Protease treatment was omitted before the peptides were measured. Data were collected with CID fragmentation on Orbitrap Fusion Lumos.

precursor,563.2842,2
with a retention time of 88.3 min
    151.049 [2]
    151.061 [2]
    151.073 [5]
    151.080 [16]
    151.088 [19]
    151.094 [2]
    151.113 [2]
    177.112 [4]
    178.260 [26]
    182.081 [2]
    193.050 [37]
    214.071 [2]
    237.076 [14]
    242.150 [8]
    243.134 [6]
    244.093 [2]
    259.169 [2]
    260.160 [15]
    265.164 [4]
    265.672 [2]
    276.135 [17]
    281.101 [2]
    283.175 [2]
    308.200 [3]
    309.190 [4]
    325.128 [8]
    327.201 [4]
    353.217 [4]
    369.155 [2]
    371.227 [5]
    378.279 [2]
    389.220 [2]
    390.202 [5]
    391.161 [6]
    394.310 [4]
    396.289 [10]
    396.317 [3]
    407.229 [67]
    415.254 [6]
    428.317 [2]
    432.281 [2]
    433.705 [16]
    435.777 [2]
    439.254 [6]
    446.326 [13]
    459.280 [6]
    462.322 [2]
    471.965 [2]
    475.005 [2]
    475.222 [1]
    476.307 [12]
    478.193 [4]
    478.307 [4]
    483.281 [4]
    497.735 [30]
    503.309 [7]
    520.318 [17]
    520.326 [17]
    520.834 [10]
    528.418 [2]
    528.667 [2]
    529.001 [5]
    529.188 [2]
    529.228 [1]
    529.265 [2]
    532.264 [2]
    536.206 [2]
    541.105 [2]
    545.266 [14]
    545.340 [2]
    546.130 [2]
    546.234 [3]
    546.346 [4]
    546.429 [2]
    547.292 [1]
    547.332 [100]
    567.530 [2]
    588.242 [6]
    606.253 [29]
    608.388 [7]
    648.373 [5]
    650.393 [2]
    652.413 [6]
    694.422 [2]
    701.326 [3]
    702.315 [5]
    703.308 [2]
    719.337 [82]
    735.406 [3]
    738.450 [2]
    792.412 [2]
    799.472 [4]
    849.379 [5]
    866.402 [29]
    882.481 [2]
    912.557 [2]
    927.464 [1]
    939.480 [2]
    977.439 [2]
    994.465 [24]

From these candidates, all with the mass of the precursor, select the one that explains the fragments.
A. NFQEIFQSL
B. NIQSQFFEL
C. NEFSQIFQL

The answer is C. Matches (b and y ions) = 1 for A, 1 for B and 13 for C.

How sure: 99%
Labelled peaks: 242.150 y2-H2O | 243.134 y2-NH3 | 244.093 b2 | 260.160 y2 | 389.220 y3-H2O | 390.202 y3-NH3 | 391.161 b3 | 407.229 y3 | 478.193 b4 | 520.318 y4 | 588.242 b5-H2O | 606.253 b5 | 648.373 y5 | 701.326 b6-H2O | 702.315 b6-NH3 | 719.337 b6 | 735.406 y6 | 849.379 b7-NH3 | 866.402 b7 | 882.481 y7 | 977.439 b8-NH3 | 994.465 b8